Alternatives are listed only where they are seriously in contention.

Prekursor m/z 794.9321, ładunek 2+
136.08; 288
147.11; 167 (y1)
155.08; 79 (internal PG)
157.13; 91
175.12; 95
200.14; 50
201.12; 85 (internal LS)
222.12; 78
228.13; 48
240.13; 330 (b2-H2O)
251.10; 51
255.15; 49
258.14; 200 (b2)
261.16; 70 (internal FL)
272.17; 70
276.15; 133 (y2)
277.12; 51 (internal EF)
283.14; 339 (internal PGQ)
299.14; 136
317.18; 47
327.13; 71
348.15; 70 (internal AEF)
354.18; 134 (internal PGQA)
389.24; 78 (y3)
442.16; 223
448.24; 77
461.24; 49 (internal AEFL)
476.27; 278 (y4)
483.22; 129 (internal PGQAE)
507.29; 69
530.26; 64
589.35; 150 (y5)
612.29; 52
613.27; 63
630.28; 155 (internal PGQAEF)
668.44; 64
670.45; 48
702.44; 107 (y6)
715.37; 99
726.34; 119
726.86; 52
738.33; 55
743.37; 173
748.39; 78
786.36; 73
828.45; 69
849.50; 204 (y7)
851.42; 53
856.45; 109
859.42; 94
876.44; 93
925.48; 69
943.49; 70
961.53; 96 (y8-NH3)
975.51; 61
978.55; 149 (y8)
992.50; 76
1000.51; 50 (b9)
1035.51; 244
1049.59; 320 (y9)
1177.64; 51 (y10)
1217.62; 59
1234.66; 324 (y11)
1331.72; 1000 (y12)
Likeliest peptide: EKPGQAEFLLSLEK
Conf.: 0.99
Modified residues: none
Elemental formula: C72H117N17O23
Theoretical neutral mass: 1587.8508 Da
Mass error: -0.7 ppm
Explained intensity: 59%
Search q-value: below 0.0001
Protein: Uncharacterized protein (g.22826, A0A1B6GFY3)
Precursor neutral mass: 1587.850 Da

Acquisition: Sample conditions: organism: Cuerna striata; material: spermatostyles (pooled from several males); extract: SDS-PAGE gel slice, in-gel tryptic digest; fraction: gel slice 2. The proteins underwent trypsin digestion. Instrument | Orbitrap Fusion Lumos.